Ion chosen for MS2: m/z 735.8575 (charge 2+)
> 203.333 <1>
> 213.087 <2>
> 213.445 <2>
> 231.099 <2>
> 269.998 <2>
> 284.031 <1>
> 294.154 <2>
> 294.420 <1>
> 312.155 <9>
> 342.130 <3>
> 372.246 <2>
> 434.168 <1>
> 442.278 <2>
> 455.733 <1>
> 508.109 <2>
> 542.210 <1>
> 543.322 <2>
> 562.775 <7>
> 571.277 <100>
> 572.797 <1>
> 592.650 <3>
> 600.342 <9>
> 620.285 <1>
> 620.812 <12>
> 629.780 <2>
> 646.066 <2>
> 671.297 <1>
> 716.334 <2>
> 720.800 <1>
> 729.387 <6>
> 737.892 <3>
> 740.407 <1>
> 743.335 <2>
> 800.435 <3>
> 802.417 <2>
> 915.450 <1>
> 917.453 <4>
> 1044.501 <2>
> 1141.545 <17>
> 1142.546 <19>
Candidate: ETVPEDAEGTAPVR, almost certain, 99%
PTMs: none
Calculated mass: 1469.6998 Da
Precursor mass error: +0.4 ppm
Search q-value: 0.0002
Protein match: PDZ domain-containing protein (JEQ12_008109, A0A835ZS56)
Protein's organism: Ovis aries
Residues the ladder does not order: E1-T2, A11-R14
Explained peaks: 213.087 b2-H2O | 231.099 b2 | 312.155 b3-H2O | 342.130 PED internal | 442.278 y4 | 542.210 PEDAE internal | 543.322 y5 | 562.775 y11-NH3++ | 571.277 y11++ | 600.342 y6 | 620.812 y12++ | 671.297 b6 | 729.387 y7 | 800.435 y8 | 915.450 y9 | 1044.501 y10 | 1141.545 y11 | 1142.546 y11 13C

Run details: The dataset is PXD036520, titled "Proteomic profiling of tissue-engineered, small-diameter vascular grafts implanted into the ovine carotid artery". Organism: Ovis aries. The proteins were cleaved with trypsin. Mass spectrometer used: timsTOF Pro.